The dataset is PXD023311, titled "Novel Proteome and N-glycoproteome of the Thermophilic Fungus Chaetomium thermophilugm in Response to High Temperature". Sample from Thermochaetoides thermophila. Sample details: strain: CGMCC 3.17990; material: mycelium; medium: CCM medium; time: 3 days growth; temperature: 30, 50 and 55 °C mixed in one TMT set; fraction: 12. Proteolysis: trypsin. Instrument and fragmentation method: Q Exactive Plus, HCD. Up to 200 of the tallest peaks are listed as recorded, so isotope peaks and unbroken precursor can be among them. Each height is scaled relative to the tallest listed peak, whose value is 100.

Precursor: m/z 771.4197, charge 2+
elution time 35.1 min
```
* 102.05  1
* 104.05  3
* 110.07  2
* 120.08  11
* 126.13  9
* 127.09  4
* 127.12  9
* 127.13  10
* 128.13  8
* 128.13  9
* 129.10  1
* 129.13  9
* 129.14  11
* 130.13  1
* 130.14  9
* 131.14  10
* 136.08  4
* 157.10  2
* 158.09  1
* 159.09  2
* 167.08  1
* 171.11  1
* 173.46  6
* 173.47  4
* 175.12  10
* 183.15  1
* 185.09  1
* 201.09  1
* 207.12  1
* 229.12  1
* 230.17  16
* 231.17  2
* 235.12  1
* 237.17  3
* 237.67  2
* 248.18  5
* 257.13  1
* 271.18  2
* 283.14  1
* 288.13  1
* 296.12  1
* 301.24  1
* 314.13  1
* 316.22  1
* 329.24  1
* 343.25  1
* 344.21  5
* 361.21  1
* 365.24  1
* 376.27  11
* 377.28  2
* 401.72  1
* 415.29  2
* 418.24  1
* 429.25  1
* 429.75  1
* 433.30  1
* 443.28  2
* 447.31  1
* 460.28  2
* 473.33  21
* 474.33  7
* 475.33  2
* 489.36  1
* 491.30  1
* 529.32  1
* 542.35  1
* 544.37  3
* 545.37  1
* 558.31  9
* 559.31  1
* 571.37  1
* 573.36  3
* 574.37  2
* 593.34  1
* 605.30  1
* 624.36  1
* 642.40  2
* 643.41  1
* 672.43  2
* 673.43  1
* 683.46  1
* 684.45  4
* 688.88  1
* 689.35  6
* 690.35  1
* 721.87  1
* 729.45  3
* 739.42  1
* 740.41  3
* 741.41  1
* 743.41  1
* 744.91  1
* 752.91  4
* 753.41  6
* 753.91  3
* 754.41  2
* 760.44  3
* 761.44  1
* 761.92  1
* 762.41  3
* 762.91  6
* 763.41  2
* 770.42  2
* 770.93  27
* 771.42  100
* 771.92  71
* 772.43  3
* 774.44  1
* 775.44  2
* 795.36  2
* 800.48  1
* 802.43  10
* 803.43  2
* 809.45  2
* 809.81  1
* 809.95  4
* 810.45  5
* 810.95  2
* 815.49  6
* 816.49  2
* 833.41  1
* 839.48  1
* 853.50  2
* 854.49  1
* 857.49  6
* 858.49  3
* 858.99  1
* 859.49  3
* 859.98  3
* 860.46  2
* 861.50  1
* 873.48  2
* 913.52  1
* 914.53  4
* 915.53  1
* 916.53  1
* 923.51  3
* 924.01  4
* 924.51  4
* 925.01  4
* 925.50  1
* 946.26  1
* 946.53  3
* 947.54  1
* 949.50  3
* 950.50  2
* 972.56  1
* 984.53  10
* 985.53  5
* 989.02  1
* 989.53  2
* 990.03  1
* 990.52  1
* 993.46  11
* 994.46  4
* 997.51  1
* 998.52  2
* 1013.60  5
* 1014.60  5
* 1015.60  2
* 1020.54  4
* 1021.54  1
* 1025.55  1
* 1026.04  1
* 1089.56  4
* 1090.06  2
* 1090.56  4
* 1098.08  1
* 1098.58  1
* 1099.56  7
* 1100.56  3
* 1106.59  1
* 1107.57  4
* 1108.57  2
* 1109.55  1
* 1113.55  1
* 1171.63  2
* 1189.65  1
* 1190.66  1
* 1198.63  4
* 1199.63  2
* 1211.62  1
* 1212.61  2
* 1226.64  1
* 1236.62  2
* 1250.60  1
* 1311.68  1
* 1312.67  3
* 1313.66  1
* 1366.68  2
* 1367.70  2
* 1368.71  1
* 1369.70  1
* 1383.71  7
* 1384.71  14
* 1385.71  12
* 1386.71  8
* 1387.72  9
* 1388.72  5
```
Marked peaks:
175.12 → y1 +R
593.34 → y5
740.41 → y6 +F
853.50 → y7 +I
984.53 → y8 +M
1099.56 → y9 +D
1198.63 → y10 +V
344.21 → b1 +[+229.1629]-N
443.28 → b2 +V
558.31 → b3 +D
689.35 → b4 +M
802.43 → b5 +I
949.50 → b6 +F
1020.54 → b7 +A
1107.57 → b8 +S
158.09 → y1-NH3
271.18 → y2-NH3
418.24 → y3-NH3
1089.56 → b8-H2O
1236.62 → b9-H2O
316.22 → a1
415.29 → a2
774.44 → a5
762.41 → precursor-H2O^2+
762.91 → precursor-NH3^2+
771.42 → precursor^2+
104.05 → immonium M
120.08 → immonium F
230.17 → cleaved tag
126.13 → tag reporter
127.12 → tag reporter
127.13 → tag reporter
128.13 → tag reporter
128.13 → tag reporter
129.13 → tag reporter
129.14 → tag reporter
130.13 → tag reporter
130.14 → tag reporter
131.14 → tag reporter
231.17 → cleaved tag M+1
559.31 → b3 M+1
690.35 → b4 M+1
741.41 → y6 M+1
763.41 → precursor-NH3^2+ M+1
771.92 → precursor^2+ M+1
772.43 → precursor^2+ M+2
803.43 → b5 M+1
854.49 → y7 M+1
950.50 → b6 M+1
985.53 → y8 M+1
1021.54 → b7 M+1
1090.56 → b8-H2O M+1
1100.56 → y9 M+1
1108.57 → b8 M+1
1199.63 → y10 M+1
Match: [+229.1629]-NVDMIFASFIR
Conf.: 99%
Formula: C68[13C]4H113N16[15N]O18S; Theoretical neutral mass: 1540.8275 Da; Intensity explained: 51%; Bonds covered: 9 of 10; From protein: Pyruvate kinase (CTHT_0017880, G0S2N6); Organism: Chaetomium thermophilum; Neutral mass: 1540.825 Da; Cleavage: one end was not made by the enzyme